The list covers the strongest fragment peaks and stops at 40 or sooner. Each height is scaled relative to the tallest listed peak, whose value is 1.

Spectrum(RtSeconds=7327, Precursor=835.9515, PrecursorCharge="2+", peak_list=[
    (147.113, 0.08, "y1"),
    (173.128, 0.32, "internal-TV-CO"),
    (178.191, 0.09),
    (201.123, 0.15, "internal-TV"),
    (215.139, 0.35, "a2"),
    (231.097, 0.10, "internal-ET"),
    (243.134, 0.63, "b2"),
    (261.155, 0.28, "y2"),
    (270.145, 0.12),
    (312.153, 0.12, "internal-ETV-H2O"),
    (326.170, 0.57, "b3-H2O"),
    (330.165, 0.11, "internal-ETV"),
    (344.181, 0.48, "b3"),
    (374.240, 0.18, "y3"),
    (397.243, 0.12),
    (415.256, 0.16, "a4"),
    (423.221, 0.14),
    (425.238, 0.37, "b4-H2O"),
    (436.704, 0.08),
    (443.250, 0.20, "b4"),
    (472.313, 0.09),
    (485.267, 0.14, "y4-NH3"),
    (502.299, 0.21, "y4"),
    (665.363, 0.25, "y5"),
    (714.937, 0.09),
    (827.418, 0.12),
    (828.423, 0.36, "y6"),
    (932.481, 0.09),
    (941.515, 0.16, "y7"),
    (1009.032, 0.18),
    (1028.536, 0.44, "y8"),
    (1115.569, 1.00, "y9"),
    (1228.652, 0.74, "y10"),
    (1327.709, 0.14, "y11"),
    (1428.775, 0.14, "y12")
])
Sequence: LETVISSIYYQLNK
P(correct): 0.99
Modified residues: none | Molecular formula: C77H123N17O24 | Share of listed intensity explained: 87% | Cleavages seen: 12 of 13 | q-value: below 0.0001 | From protein: Dystrobrevin beta (DTNB, O60941) | Residues the ladder does not order: L1-E2

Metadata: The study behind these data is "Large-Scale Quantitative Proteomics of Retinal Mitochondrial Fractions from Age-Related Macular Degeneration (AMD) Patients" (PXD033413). The sample originates from Homo sapiens. Recorded for this sample: material: retinal pigment epithelium, organelle-enriched fraction; clinical group: early AMD (Minnesota Grading System stage 2). Proteins were subjected to digestion with trypsin. Recorded on Orbitrap Fusion Lumos.